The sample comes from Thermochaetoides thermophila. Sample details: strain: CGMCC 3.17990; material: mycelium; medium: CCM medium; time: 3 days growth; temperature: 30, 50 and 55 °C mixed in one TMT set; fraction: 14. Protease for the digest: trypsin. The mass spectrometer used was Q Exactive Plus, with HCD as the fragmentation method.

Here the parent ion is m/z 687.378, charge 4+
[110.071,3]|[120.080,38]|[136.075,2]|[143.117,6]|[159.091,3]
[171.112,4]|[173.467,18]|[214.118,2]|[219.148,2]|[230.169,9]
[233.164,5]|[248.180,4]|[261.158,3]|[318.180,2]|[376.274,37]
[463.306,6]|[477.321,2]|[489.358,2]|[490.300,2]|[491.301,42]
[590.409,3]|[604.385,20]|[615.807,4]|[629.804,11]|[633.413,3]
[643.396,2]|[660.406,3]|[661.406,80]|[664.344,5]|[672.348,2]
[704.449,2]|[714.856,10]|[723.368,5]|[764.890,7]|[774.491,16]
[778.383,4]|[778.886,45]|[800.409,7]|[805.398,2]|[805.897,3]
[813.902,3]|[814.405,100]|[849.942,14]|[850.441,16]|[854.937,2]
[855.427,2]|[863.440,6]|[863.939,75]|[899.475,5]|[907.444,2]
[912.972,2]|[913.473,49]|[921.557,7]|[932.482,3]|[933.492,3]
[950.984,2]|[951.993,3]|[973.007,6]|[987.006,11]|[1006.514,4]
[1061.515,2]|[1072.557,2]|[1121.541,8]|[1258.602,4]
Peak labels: 110.071 [imm. H] | 120.080 [imm. F] | 143.117 [int LG-CO] | 159.091 [imm. W] | 171.112 [int LG] | 230.169 [tag ion] | 233.164 [int FL-CO] | 261.158 [int FL] | 318.180 [int FLG] | 376.274 [y1] | 491.301 [y2] | 604.385 [y3] | 629.804 [b9++] | 643.396 [y4-H2O] | 661.406 [y4] | 664.344 [b4] | 714.856 [b11++] | 774.491 [y5] | 778.886 [b12++] | 805.398 [b13-H2O++] | 805.897 [b13-NH3++] | 814.405 [b13++] | 854.937 [b14-H2O++] | 855.427 [b14-NH3++] | 863.939 [b14++] | 907.444 [b6] | 913.473 [b15++] | 921.557 [y6] | 987.006 [b16++] | 1006.514 [b7] | 1121.541 [b8] | 1258.602 [b9]
Best hit: (+229.16)-TEGFWGVDHLGQAVVFLGLDK(+229.16)
Probability correct: 0.99
Mods: a TMT 6/10/11-plex tag on the N-terminus and a TMT 6/10/11-plex tag on K21
Calculated monoisotopic mass: 2745.4896 Da
Explained intensity: 81%
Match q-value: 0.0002
Source protein: Glutathione S-transferase kappa (CTHT_0002970, G0RZH4)
Position in protein: 194-214
Protein's organism: Chaetomium thermophilum
Order not shown by the fragments: T1-F4, W5-G6, L10-G11